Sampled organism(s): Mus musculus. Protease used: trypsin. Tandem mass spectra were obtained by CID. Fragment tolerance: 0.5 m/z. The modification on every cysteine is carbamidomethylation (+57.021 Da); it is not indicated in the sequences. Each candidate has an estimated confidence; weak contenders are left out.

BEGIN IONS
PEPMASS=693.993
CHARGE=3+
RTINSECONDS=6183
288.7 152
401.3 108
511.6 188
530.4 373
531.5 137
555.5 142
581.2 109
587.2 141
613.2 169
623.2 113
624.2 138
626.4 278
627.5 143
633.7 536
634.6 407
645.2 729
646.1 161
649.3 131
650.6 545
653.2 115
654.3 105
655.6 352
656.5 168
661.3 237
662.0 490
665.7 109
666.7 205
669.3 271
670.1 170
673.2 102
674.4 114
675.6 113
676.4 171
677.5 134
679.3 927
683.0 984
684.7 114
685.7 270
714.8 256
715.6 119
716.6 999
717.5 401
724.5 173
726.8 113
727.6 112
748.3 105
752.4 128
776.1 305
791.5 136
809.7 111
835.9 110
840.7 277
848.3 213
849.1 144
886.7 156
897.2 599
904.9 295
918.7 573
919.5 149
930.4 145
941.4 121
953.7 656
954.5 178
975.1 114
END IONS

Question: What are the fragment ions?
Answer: 716.6 y5 | 683.0 b12^2+ | 679.3 y11^2+ | 953.7 b16^2+ | 897.2 b15^2+ | 633.7 b11^2+ or b12-H3PO4^2+ | 717.5 y5 isotope | 530.4 y4 or y8^2+ | 655.6 y16^3+ | 776.1 b13^2+ | 661.3 precursor-H3PO4^3+ | 724.5 b6 | 930.4 y7 | 791.5 b14-H3PO4^2+ | 653.2 b5 | 726.8 b13-H3PO4^2+ | 401.3 y3

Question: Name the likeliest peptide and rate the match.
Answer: DS(+79.97)KLEAPAEEDVWEILR - confident

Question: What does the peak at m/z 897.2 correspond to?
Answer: The signal at m/z 897.2 corresponds to b15^2+, namely the first 15 residues (DSKLEAPAEEDVWEI), charge 2+.

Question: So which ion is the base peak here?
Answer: The peak at m/z 716.6 comes from y5, that is, the last 5 residues (WEILR), charge 1+.